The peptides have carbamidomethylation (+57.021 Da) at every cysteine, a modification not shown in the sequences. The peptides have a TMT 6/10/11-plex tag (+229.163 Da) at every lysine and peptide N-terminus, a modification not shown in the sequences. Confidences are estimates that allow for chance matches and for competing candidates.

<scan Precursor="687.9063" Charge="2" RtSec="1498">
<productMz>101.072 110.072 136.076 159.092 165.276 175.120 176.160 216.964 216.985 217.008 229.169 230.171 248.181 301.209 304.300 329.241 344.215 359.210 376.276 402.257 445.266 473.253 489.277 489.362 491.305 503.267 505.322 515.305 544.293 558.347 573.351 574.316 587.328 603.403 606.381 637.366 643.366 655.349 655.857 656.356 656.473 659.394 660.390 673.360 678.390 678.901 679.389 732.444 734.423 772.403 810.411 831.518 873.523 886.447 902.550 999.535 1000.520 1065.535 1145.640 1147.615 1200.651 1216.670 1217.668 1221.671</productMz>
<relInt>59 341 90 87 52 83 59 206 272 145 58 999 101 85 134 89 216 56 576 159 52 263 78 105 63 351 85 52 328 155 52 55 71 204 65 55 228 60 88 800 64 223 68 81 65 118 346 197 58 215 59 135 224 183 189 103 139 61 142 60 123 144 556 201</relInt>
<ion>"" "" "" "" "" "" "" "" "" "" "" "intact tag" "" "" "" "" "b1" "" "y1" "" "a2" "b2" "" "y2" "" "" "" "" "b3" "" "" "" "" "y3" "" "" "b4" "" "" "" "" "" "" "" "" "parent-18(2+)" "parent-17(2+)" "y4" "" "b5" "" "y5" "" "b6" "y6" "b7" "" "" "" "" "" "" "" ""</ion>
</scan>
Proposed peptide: NEAVENIK (very high, 99%)
PTMs: only the fixed ones
Molecular formula: C54[13C]8H105N13[15N]2O19
Error: +4.4 ppm
Source protein: Inactive phospholipase C-like protein 1 (Plcl1, Q62688)
Species: Rattus norvegicus
Observed mass: 1373.798 Da
Residues whose order the peaks leave open: none

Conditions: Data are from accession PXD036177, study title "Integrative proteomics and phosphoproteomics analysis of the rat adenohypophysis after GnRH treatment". Sample from Rattus norvegicus. Sample conditions: material: adenohypophysis; multiplexed conditions: negative control and GnRH (gonadorelin) treated. For digestion, trypsin was used. MS/MS on Q Exactive HF, fragmentation by HCD.